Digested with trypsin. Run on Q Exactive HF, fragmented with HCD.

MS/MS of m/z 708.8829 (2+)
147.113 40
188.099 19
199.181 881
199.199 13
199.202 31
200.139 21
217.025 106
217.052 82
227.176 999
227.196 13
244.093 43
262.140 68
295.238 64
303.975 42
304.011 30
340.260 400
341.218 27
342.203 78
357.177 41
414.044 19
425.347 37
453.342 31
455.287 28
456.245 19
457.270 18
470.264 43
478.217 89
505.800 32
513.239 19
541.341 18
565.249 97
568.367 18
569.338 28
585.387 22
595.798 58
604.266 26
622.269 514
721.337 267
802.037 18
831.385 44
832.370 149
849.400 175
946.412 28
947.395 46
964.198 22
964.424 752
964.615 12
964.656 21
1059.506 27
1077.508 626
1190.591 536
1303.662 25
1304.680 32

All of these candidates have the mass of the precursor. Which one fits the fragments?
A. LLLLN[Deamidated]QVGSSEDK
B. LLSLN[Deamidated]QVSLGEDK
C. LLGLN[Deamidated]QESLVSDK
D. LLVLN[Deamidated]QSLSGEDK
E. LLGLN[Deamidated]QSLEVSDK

A, sequence LLLLN[Deamidated]QVGSSEDK. Count the b and y ions that match: 16 for A, 6 for B, 6 for C, 6 for D and 6 for E.

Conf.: 0.99
Marked peaks: y(1) +K = 147.11, y(2) +D = 262.14, y(4) +SE = 478.22, y(5) +S = 565.25, y(6) +G = 622.27, y(7) +V = 721.34, y(8) +Q = 849.40, y(9) +N[Deamidated] = 964.42, y(10) +L = 1077.51, y(11) +L = 1190.59, y(11)++ = 595.80, y(12) +L = 1303.66, b(2) +LL = 227.18, b(3) +L = 340.26, b(4) +L = 453.34, b(5) +N[Deamidated] = 568.37, y(8)-H2O = 831.39, y(8)-NH3 = 832.37, y(9)-H2O = 946.41, y(9)-NH3 = 947.40, y(10)-H2O = 1059.51, a(2) = 199.18, a(4) = 425.35, int. N[Deamidated]Q = 244.09, int. LLN[Deamidated] = 342.20, int. LN[Deamidated]Q = 357.18, int. LLLN[Deamidated] = 455.29, int. LN[Deamidated]QV = 456.25, int. LLN[Deamidated]Q = 470.26